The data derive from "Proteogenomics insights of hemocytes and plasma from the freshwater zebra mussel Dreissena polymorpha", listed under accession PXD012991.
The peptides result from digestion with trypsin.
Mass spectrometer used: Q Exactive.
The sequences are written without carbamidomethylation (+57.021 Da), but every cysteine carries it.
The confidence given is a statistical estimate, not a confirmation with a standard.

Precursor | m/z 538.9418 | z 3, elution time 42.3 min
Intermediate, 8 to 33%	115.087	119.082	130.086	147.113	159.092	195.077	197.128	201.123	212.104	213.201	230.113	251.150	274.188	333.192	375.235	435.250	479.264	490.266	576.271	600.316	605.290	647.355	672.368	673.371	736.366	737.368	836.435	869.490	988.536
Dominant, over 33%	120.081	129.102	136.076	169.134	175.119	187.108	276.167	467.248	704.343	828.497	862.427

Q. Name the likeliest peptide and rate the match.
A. {"TQWPNCPSIKEVR": "99%"}

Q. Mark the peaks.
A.
- 175.119: y(1)
- 274.188: y(2)
- 828.497: y(7)
- 988.536: y(8)
- 600.316: y(10)++
- 230.113: b(2)
- 212.104: b(2)-H2O
- 159.092: Imm-W

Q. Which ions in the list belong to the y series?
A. y1, y2, y7, y8 and y10.

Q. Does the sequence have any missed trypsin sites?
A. 1 in total, after K10.

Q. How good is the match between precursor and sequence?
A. Referenced to the computed m/z of 538.9401, the error is +3.2 ppm.

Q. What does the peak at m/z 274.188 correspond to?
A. Assignment for m/z 274.188: y(2), i.e. the last 2 residues (VR), charge 1+.